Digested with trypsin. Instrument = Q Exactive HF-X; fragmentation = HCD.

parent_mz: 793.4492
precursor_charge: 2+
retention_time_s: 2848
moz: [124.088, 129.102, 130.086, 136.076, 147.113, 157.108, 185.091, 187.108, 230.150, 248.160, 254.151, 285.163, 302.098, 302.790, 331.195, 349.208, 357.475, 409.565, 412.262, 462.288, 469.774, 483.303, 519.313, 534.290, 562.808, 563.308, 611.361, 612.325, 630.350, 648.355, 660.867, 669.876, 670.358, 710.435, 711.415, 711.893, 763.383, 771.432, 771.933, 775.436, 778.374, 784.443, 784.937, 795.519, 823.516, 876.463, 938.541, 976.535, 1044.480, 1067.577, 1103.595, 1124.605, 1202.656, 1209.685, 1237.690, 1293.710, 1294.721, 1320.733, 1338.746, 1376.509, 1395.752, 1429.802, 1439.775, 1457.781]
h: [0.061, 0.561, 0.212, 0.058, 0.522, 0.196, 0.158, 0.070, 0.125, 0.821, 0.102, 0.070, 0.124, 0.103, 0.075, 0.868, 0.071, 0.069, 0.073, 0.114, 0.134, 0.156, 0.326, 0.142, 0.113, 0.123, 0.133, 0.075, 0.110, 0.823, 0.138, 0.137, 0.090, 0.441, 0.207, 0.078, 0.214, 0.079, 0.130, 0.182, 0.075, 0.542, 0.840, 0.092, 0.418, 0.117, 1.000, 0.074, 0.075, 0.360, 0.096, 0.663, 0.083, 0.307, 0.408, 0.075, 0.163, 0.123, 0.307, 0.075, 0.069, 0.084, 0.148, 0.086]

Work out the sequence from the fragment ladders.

Precursor neutral mass is 1584.884 Da (m/z 793.4492, charge state 2+).

From the C-terminus, the y series, with water plus one proton (19.018) as its origin:
y1 147.113: +128.095 = K
y2 248.160: +101.047 = T
y3 349.208: +101.048 = T
y4 462.288: +113.080 = L/I
y5 519.313: +57.025 = G
y6 648.355: +129.042 = E
y7 763.383: +115.028 = D
y8 876.463: +113.080 = L/I
y(n) 1103.595: +227.132 = perhaps A + R, or L/I + N, or Q + V (order unknown)
y(n) 1202.656: +99.061 = V
y(n) 1429.802: +227.146 = perhaps A + R, or K + V, or L/I + N, or Q + V (order unknown)
Delta mass, final y ion to intact peptide (MH+): 156.09 = R

b ladder, starting at 1.007 for a proton, read from the N-terminus:
b2 285.163: +284.156 = perhaps Q + R (order unknown)
b4 483.303: +198.140 = tentatively V + V
b(n) 611.361: +128.058 = perhaps Q, or A + G (order unknown)
b(n) 710.435: +99.074 = V
b(n) 823.516: +113.081 = L/I
b(n) 938.541: +115.025 = D
b(n) 1067.577: +129.036 = E
b(n) 1124.605: +57.028 = G
b(n) 1237.690: +113.085 = L/I
b(n) 1338.746: +101.056 = T
b(n) 1439.775: +101.029 = T
Between the last b ion and the whole peptide (MH+ - H2O): 128.11 = K

Across the two ladders, b 285.163 to the complement of y 1429.802: 128.07 = Q
Across the two ladders, b 285.163 to the complement of y 1202.656: 99.08 = V

These steps get as far as RQVV<gap 128.058>VLDEGLTTK, leaving the gaps open. L = Leu or Ile.

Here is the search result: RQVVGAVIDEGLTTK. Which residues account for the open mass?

128.058 = GA (calculated 128.059)
Whole peptide: calculated 1584.884 Da, measured 1584.884.

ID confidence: 99%
Fragment ions:
| m/z | ion |
|---|---|
| 129.102 | y1-18 |
| 130.086 | y1-17 |
| 147.113 | y1 |
| 230.150 | y2-18 |
| 248.160 | y2 |
| 285.163 | b2 |
| 302.098 | internal DEG |
| 331.195 | y3-18 |
| 349.208 | y3 |
| 412.262 | b8(2+) |
| 462.288 | y4 |
| 469.774 | b9(2+) |
| 483.303 | b4 |
| 519.313 | y5 |
| 534.290 | b10(2+) |
| 562.808 | b11(2+) |
| 563.308 | b11(2+) iso1 |
| 611.361 | b6 |
| 630.350 | y6-18 |
| 648.355 | y6 |
| 660.867 | b13-18(2+) |
| 669.876 | b13(2+) |
| 710.435 | b7 |
| 763.383 | y7 |
| 784.443 | p-18(2+) |
| 784.937 | p-17(2+) |
| 795.519 | a8 |
| 823.516 | b8 |
| 876.463 | y8 |
| 938.541 | b9 |
| 1067.577 | b10 |
| 1103.595 | y11 |
| 1124.605 | b11 |
| 1202.656 | y12 |
| 1237.690 | b12 |
| 1320.733 | b13-18 |
| 1338.746 | b13 |
| 1429.802 | y14 |
| 1439.775 | b14 |